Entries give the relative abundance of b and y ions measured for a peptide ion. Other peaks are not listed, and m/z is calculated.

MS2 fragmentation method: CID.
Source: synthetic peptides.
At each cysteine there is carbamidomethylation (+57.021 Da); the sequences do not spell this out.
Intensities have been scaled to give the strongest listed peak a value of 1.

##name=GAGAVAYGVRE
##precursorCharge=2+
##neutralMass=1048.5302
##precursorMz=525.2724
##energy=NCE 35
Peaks
#1 186.087 = 0.02 b3
#2 257.124 = 0.21 b4
#3 304.162 = 0.26 y2
#4 356.193 = 0.39 b5
#5 397.214 = 0.01 y7(2+)
#6 403.230 = 0.10 y3
#7 427.230 = 0.27 b6
#8 451.746 = 0.65 b10(2+)
#9 460.251 = 0.55 y4
#10 461.243 = 0.14 y9(2+)
#11 590.293 = 0.33 b7
#12 623.315 = 0.58 y5
#13 647.315 = 0.07 b8
#14 694.352 = 1.00 y6
#15 746.383 = 0.20 b9
#16 793.420 = 0.43 y7
#17 864.457 = 0.01 y8
#18 902.484 = 0.13 b10
#19 921.479 = 0.04 y9
$$$$

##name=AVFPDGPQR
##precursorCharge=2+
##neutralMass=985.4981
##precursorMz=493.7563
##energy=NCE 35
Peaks
#1 171.113 = 0.04 b2
#2 175.119 = 0.01 y1
#3 318.181 = 0.14 b3
#4 335.169 = 0.12 y6(2+)
#5 400.230 = 0.02 y3
#6 408.704 = 1.00 y7(2+)
#7 415.234 = 0.01 b4
#8 457.252 = 0.07 y4
#9 458.238 = 0.03 y8(2+)
#10 530.261 = 0.04 b5
#11 572.279 = 0.02 y5
#12 669.331 = 0.54 y6
#13 812.394 = 0.01 b8
#14 816.400 = 0.13 y7
$$$$

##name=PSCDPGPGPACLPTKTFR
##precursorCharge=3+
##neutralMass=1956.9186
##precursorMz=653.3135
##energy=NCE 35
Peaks
#1 276.169 = 0.01 y4(2+)
#2 345.123 = 0.01 b3
#3 375.219 = 0.02 y6(2+)
#4 460.150 = 0.21 b4
#5 557.202 = 0.01 b5
#6 595.821 = 0.04 y10(2+)
#7 614.224 = 0.02 b6
#8 624.332 = 0.02 y11(2+)
#9 672.858 = 0.09 y12(2+)
#10 701.369 = 0.05 y13(2+)
#11 749.895 = 1.00 y14(2+)
#12 768.298 = 0.02 b8
#13 807.409 = 0.07 y15(2+)
#14 862.515 = 0.02 y7
#15 887.424 = 0.07 y16(2+)
#16 930.940 = 0.07 y17(2+)
#17 936.388 = 0.03 b10
$$$$

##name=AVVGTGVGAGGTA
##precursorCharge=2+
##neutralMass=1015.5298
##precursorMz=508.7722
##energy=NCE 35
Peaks
#1 171.113 = 0.08 b2
#2 270.181 = 0.25 b3
#3 305.146 = 0.04 y4
#4 327.203 = 0.04 b4
#5 376.183 = 0.04 y5
#6 428.250 = 0.40 b5
#7 433.204 = 1.00 y6
#8 485.272 = 0.08 b6
#9 532.273 = 0.04 y7
#10 584.340 = 0.88 b7
#11 589.294 = 0.54 y8
#12 641.362 = 0.06 b8
#13 690.342 = 0.06 y9
#14 712.399 = 0.17 b9
#15 747.363 = 0.77 y10
#16 769.420 = 0.04 b10
#17 826.442 = 0.04 b11
#18 846.432 = 0.04 y11
#19 927.489 = 0.06 b12
$$$$

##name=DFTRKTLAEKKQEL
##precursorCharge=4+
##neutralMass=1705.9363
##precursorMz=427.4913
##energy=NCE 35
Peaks
#1 132.102 = 0.02 y1
#2 216.787 = 0.02 b5(3+)
#3 263.103 = 0.04 b2
#4 323.200 = 0.12 y5(2+)
#5 324.677 = 0.02 b5(2+)
#6 353.873 = 0.03 y9(3+)
#7 375.201 = 0.03 b6(2+)
#8 387.721 = 0.07 y6(2+)
#9 389.203 = 0.03 y3
#10 396.571 = 0.02 y10(3+)
#11 440.254 = 0.02 b11(3+)
#12 448.605 = 0.03 y11(3+)
#13 467.261 = 0.07 b8(2+)
#14 479.782 = 0.11 y8(2+)
#15 482.940 = 1.00 b12(3+)
#16 517.298 = 0.05 y4
#17 520.251 = 0.19 b4
#18 525.954 = 0.49 b13(3+)
#19 530.306 = 0.12 y9(2+)
#20 531.783 = 0.43 b9(2+)
#21 594.353 = 0.02 y10(2+)
#22 595.830 = 0.02 b10(2+)
#23 645.393 = 0.02 y5
#24 648.346 = 0.07 b5
$$$$

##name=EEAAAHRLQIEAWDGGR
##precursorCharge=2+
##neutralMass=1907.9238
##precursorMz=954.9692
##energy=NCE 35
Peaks
#1 289.162 = 0.35 y3
#2 404.189 = 0.04 y4
#3 503.757 = 0.02 b9(2+)
#4 590.268 = 0.04 y5
#5 609.263 = 0.04 b6
#6 624.820 = 0.04 b11(2+)
#7 660.339 = 0.04 b12(2+)
#8 661.305 = 0.41 y6
#9 719.371 = 0.06 y12(2+)
#10 753.378 = 0.04 b13(2+)
#11 765.364 = 0.10 b7
#12 790.348 = 0.12 y7
#13 810.892 = 0.06 b14(2+)
#14 825.927 = 1.00 y15(2+)
#15 839.403 = 0.06 b15(2+)
#16 867.913 = 0.08 b16(2+)
#17 878.448 = 0.08 b8
#18 890.448 = 0.45 y16(2+)
#19 903.432 = 0.06 y8
#20 1006.506 = 0.06 b9
#21 1031.490 = 0.06 y9
#22 1119.591 = 0.08 b10
#23 1144.575 = 0.20 y10
#24 1248.633 = 0.31 b11
#25 1319.670 = 0.06 b12
#26 1505.750 = 0.02 b13
#27 1620.776 = 0.73 b14
#28 1734.819 = 0.04 b16
$$$$

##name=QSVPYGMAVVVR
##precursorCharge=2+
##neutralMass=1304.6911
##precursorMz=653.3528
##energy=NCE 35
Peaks
#1 216.098 = 0.07 b2
#2 274.187 = 0.07 y2
#3 315.166 = 0.25 b3
#4 373.256 = 0.18 y3
#5 412.219 = 0.07 b4
#6 447.747 = 0.07 y8(2+)
#7 472.324 = 0.14 y4
#8 496.273 = 0.71 y9(2+)
#9 543.361 = 0.32 y5
#10 545.807 = 0.18 y10(2+)
#11 575.282 = 0.21 b5
#12 589.324 = 0.14 y11(2+)
#13 632.304 = 0.36 b6
#14 674.402 = 0.07 y6
#15 731.423 = 0.39 y7
#16 763.344 = 0.07 b7
#17 834.381 = 0.07 b8
#18 894.487 = 0.11 y8
#19 933.450 = 0.11 b9
#20 991.539 = 1.00 y9
#21 1090.608 = 0.11 y10
#22 1131.587 = 0.07 b11
#23 1177.640 = 0.04 y11
$$$$

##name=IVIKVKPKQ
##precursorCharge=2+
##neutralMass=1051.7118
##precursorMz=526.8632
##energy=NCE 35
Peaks
#1 213.160 = 0.20 b2
#2 227.673 = 0.02 b4(2+)
#3 275.171 = 0.03 y2
#4 326.244 = 0.09 b3
#5 341.255 = 0.04 b6(2+)
#6 364.245 = 0.08 y6(2+)
#7 372.224 = 0.25 y3
#8 389.781 = 0.05 b7(2+)
#9 420.787 = 0.87 y7(2+)
#10 454.339 = 1.00 b4
#11 470.321 = 0.15 y8(2+)
#12 500.319 = 0.26 y4
#13 553.407 = 0.18 b5
#14 599.388 = 0.42 y5
#15 681.502 = 0.12 b6
#16 727.482 = 0.30 y6
#17 840.567 = 0.35 y7
#18 906.650 = 0.14 b8
$$$$

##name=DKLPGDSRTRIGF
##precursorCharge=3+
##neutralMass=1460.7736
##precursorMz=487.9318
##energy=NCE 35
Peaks
#1 244.129 = 0.06 b2
#2 357.213 = 0.13 b3
#3 418.741 = 1.00 y7(2+)
#4 476.254 = 0.04 y8(2+)
#5 504.765 = 0.01 y9(2+)
#6 511.287 = 0.02 b5
#7 553.291 = 0.81 y10(2+)
#8 609.833 = 0.46 y11(2+)
#9 626.314 = 0.23 b6
$$$$

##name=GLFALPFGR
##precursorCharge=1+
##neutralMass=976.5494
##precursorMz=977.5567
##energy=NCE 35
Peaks
#1 318.181 = 0.25 b3
#2 379.209 = 0.02 y3
#3 389.218 = 0.49 b4
#4 476.262 = 1.00 y4
#5 502.302 = 0.21 b5
#6 589.346 = 0.35 y5
#7 599.355 = 0.10 b6
#8 660.383 = 0.32 y6
#9 746.424 = 0.06 b7
#10 803.445 = 0.05 b8
#11 807.451 = 0.21 y7
#12 920.535 = 0.05 y8
$$$$

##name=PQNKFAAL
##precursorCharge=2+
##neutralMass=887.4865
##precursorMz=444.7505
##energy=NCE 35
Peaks
#1 132.102 = 0.11 y1
#2 203.139 = 0.32 y2
#3 226.119 = 0.44 b2
#4 274.176 = 0.04 y3
#5 332.195 = 0.07 y6(2+)
#6 340.162 = 0.11 b3
#7 343.685 = 0.14 b6(2+)
#8 379.203 = 1.00 b7(2+)
#9 396.224 = 0.04 y7(2+)
#10 421.245 = 0.40 y4
#11 468.257 = 0.16 b4
#12 549.340 = 0.07 y5
#13 615.325 = 0.12 b5
#14 663.382 = 0.93 y6
#15 686.362 = 0.39 b6
#16 757.399 = 0.32 b7
#17 791.441 = 0.18 y7
$$$$

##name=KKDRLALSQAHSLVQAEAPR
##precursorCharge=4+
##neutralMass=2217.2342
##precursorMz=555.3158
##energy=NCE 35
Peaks
#1 175.119 = 0.09 y1
#2 236.629 = 0.01 y4(2+)
#3 257.197 = 0.02 b2
#4 264.666 = 0.01 b4(2+)
#5 272.172 = 0.12 y2
#6 275.848 = 0.03 b7(3+)
#7 321.208 = 0.02 b5(2+)
#8 336.177 = 0.06 y6(2+)
#9 343.209 = 0.24 y3
#10 347.545 = 0.01 b9(3+)
#11 356.727 = 0.03 b6(2+)
#12 369.868 = 0.03 y10(3+)
#13 371.224 = 0.03 b10(3+)
#14 372.224 = 0.05 b3
#15 385.711 = 0.07 y7(2+)
#16 393.547 = 0.02 y11(3+)
#17 413.269 = 0.08 b7(2+)
#18 416.911 = 0.18 b11(3+)
#19 436.234 = 0.07 y12(3+)
#20 442.253 = 0.08 y8(2+)
#21 445.921 = 0.27 b12(3+)
#22 456.785 = 0.07 b8(2+)
#23 465.244 = 0.08 y13(3+)
#24 472.251 = 0.59 y4
#25 483.616 = 0.52 b13(3+)
#26 485.769 = 0.07 y9(2+)
#27 502.939 = 0.15 y14(3+)
#28 516.639 = 0.92 b14(3+)
#29 526.618 = 0.03 y15(3+)
#30 528.325 = 0.12 b4
#31 543.289 = 1.00 y5
#32 559.325 = 0.15 b15(3+)
#33 564.313 = 0.04 y16(3+)
#34 583.004 = 0.39 b16(3+)
#35 589.817 = 0.07 y11(2+)
#36 616.346 = 0.14 y17(3+)
#37 624.862 = 0.26 b11(2+)
#38 626.018 = 0.29 b17(3+)
#39 641.409 = 0.04 b5
#40 649.697 = 0.10 b18(3+)
#41 653.847 = 0.13 y12(2+)
#42 654.689 = 0.34 y18(3+)
#43 668.378 = 0.22 b12(2+)
#44 671.347 = 0.63 y6
#45 682.048 = 0.10 b19(3+)
#46 697.363 = 0.49 y13(2+)
#47 712.446 = 0.11 b6
#48 724.920 = 0.37 b13(2+)
#49 753.905 = 0.07 y14(2+)
#50 770.416 = 0.31 y7
#51 774.454 = 0.69 b14(2+)
#52 789.423 = 0.03 y15(2+)
#53 825.531 = 0.02 b7
#54 838.484 = 0.16 b15(2+)
#55 845.965 = 0.03 y16(2+)
#56 874.002 = 0.11 b16(2+)
#57 883.500 = 0.07 y8
#58 938.524 = 0.02 b17(2+)
#59 970.532 = 0.06 y9
#60 981.529 = 0.03 y18(2+)
$$$$

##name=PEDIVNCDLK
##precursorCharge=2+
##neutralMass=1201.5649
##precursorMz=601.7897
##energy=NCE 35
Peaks
#1 227.103 = 0.27 b2
#2 260.197 = 0.29 y2
#3 342.130 = 0.53 b3
#4 375.224 = 0.05 y3
#5 455.214 = 0.38 b4
#6 488.742 = 0.03 y8(2+)
#7 535.254 = 0.15 y4
#8 553.263 = 0.03 y9(2+)
#9 554.282 = 0.29 b5
#10 649.297 = 0.68 y5
#11 668.325 = 0.06 b6
#12 748.366 = 0.87 y6
#13 828.356 = 0.03 b7
#14 861.450 = 0.32 y7
#15 943.383 = 0.65 b8
#16 976.477 = 1.00 y8
#17 1056.467 = 0.08 b9
#18 1105.519 = 0.19 y9
$$$$